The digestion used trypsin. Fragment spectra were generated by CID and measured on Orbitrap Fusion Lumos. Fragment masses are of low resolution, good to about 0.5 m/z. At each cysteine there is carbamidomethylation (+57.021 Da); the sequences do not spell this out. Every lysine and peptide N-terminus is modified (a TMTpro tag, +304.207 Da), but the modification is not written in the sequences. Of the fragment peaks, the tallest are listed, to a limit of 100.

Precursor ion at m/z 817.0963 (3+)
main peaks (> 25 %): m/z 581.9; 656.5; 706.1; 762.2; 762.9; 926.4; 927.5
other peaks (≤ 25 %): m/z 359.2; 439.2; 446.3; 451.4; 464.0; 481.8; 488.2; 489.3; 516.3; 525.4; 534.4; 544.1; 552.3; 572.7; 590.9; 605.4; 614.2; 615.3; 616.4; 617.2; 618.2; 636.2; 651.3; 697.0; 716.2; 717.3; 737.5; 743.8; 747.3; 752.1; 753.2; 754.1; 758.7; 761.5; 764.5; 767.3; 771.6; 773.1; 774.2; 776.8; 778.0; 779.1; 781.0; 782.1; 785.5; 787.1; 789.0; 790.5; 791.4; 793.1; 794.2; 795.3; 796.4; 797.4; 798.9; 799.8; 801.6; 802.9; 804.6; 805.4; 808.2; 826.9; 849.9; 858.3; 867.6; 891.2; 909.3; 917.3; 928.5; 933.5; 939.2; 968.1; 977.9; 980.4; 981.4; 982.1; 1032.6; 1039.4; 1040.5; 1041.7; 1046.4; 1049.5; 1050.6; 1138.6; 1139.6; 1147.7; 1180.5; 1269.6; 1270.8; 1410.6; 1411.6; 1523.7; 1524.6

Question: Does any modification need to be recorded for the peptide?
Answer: No, none to report.

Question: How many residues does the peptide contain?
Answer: Number of residues: 20.

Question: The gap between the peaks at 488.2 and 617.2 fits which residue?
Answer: The gap comes to 129.0. The residue that fits is glutamate (E), residue mass 129.0.

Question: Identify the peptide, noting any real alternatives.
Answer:
1) GQCSATASLMVLPLVEEPSR (confident)

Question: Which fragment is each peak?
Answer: y3 (359.2), y4 (488.2), y4+i (489.3), b8-H2O²⁺ (525.4), b9²⁺ (590.9), y5 (617.2), y5+i (618.2), b10²⁺ (656.5), b11²⁺ (706.1), y6 (716.2), y6+i (717.3), b12²⁺ (762.2), b5-NH3 (791.4), b5 (808.2), b14²⁺ (867.6), b15²⁺ (917.3), y8 (926.4), y8+i (927.5), y9 or a8 (1039.4), b8-H2O (1049.5), b8-H2O+i (1050.6), y10 (1138.6), y10+i (1139.6), y11 (1269.6), b11 (1410.6), b11+i (1411.6), b12 (1523.7), b12+i (1524.6)

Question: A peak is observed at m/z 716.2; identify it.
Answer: The ion observed at m/z 716.2 is y6. It represents the last 6 residues (VEEPSR), charge 1+.